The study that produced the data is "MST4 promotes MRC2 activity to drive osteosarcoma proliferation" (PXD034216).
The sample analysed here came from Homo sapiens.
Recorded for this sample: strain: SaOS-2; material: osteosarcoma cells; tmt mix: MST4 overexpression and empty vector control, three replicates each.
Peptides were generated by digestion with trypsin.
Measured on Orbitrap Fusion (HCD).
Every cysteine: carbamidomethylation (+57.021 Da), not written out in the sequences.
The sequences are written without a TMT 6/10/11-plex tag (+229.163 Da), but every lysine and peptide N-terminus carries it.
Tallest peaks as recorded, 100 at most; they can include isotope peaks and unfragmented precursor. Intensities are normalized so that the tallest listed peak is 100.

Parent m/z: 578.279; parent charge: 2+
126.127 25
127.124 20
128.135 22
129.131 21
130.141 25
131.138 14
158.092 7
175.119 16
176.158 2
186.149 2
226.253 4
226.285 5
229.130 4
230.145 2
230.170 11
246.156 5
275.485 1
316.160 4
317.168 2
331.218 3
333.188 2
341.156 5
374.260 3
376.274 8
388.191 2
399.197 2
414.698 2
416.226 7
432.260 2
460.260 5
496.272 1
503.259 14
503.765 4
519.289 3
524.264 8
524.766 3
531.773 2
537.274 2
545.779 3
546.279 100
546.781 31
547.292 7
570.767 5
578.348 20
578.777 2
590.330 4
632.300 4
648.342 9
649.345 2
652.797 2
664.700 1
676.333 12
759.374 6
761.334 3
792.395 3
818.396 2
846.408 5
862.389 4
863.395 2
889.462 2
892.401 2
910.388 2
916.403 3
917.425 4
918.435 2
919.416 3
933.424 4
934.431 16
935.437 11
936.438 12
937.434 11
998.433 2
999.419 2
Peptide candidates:
- TESEM(+15.99)SAR (99%)
Elemental formula: C42[13C]4H79N12[15N]O19S | Bond coverage: 7 of 7 | Protein: Ankyrin repeat and LEM domain-containing protein 2 (ANKLE2, Q86XL3) | Location: 790-797 | Measured neutral mass: 1154.543 Da | Order taken from the database: none
Annotation: 126.127 (reporter ion) | 127.124 (reporter ion) | 128.135 (reporter ion) | 129.131 (reporter ion) | 130.141 (reporter ion) | 131.138 (reporter ion) | 158.092 (y(1)-NH3) | 175.119 (y(1)) | 229.130 (y(2)-NH3) | 230.170 (whole tag) | 246.156 (y(2)) | 316.160 (y(3)-NH3) | 331.218 (b(1)) | 333.188 (y(3)) | 416.226 (y(4)-CH4SO) | 432.260 (a(2)) | 460.260 (b(2)) | 546.279 (precursor-CH4SO^2+) | 546.781 (precursor-CH4SO^2+ 13C) | 547.292 (b(3)) | 632.300 (y(6)-CH4SO) | 648.342 (a(4)) | 649.345 (a(4) 13C) | 676.333 (b(4)) | 759.374 (b(5)-CH4SO) | 846.408 (b(6)-CH4SO)